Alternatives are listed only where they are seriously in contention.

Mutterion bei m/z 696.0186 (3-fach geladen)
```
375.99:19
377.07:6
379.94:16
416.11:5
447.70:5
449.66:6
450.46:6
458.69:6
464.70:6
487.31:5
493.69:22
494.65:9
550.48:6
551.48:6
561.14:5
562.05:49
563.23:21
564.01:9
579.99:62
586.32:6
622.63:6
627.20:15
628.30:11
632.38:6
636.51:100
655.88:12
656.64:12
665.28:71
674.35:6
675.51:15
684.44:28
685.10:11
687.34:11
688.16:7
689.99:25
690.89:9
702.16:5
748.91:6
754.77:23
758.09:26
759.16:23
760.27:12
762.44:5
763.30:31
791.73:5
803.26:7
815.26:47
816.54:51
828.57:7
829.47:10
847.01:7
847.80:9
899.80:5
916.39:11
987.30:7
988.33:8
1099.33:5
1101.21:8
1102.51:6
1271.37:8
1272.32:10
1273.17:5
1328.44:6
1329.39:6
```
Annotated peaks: y3 375.99 | y5 562.05 | y7 758.09 | y8 815.26 | y9^2+ 464.70 | y10^2+ 493.69 | y11 1099.33 | b5 702.16 | b6 803.26 | b7 916.39 | b8 987.30 | b10^2+ 579.99 | b11 1271.37 | b11^2+ 636.51 | b12 1328.44 | b12^2+ 665.28 | b14^2+ 763.30 | b5-17 685.10 | b11-18^2+ 627.20 | b12-18^2+ 655.88 | parent-18^3+ 689.99 | y3 iso1 377.07 | y5 iso1 563.23 | b12 iso1 1329.39
Sequence: [+229.1629]-DGDGQTLANGLGPVGESNR - near certain, 99%
Mods: a TMT 6/10/11-plex tag on the N-terminus; Chemical formula: C82[13C]4H141N26[15N]O33; Precursor error: +2.4 ppm; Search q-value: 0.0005; Organism: Mus musculus; Neutral mass: 2085.034 Da

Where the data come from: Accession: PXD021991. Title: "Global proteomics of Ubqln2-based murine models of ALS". The study's record names Homo sapiens and Mus musculus. Sample conditions: material: hippocampus; tmt channels: Ubqln2 knockout and wild type littermates mixed; method: TMT10-plex SPS-MS3, Orbitrap Fusion; fraction: 7. Digestion enzyme: trypsin. Tandem mass spectra were obtained by CID. Expect fragment mass errors of up to 0.5 m/z.